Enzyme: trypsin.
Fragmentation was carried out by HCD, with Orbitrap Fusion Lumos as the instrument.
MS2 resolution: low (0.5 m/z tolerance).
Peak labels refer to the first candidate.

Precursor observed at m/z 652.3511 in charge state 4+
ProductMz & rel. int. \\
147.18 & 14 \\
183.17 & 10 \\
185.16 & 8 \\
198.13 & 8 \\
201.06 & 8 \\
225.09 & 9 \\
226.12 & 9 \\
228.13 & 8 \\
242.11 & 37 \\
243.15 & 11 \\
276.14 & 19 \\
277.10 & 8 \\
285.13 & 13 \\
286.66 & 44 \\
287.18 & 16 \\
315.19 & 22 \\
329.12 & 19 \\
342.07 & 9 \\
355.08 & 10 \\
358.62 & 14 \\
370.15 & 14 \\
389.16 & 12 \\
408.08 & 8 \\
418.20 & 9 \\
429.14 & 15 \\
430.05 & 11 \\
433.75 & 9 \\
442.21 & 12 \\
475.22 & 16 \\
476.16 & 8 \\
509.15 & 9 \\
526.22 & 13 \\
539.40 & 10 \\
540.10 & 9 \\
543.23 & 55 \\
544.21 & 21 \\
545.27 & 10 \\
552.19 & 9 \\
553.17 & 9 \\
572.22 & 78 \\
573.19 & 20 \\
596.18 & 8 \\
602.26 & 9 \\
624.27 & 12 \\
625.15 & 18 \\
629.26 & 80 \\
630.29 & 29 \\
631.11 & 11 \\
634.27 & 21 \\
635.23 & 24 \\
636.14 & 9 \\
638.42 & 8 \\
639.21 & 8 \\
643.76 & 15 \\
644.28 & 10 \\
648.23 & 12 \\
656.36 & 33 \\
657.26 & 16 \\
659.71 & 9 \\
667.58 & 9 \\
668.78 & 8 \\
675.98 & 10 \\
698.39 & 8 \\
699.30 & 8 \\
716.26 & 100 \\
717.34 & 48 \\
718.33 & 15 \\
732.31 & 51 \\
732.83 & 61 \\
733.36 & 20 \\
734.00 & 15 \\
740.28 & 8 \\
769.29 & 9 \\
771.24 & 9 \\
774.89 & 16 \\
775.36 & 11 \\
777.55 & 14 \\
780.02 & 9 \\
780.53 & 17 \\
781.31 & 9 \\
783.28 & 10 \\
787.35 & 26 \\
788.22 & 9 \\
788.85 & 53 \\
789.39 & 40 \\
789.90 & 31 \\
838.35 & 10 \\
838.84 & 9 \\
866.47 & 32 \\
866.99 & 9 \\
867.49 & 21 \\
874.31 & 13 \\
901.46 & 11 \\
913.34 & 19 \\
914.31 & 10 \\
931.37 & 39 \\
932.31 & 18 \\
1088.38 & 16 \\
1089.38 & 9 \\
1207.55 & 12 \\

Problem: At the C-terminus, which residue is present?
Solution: Arginine (R).

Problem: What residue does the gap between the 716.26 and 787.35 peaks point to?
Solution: Observed 71.09, residue mass 71.04, matched to alanine (A).

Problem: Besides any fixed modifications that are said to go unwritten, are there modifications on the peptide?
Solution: None to report.

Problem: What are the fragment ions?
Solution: 716.26 = y7; 629.26 = y6; 572.22 = y5; 732.83 = b14^2+; 788.85 = b15^2+; 717.34 = y7 isotope; 286.66 = y5^2+; 931.37 = y10; 242.11 = b2; 630.29 = y6 isotope; 787.35 = y8; 573.19 = y5 isotope; 913.34 = y10-H2O; 932.31 = y10 isotope; 475.22 = y4; 370.15 = b3; 874.31 = y9; 526.22 = b5; 225.09 = b2-NH3; 866.99 = b17^2+; 788.22 = y8 isotope; 418.20 = y3; 769.29 = y8-H2O

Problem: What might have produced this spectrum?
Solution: LQQGVSTTVAHLLDLVGSASGPGGWR
Match probability: 99%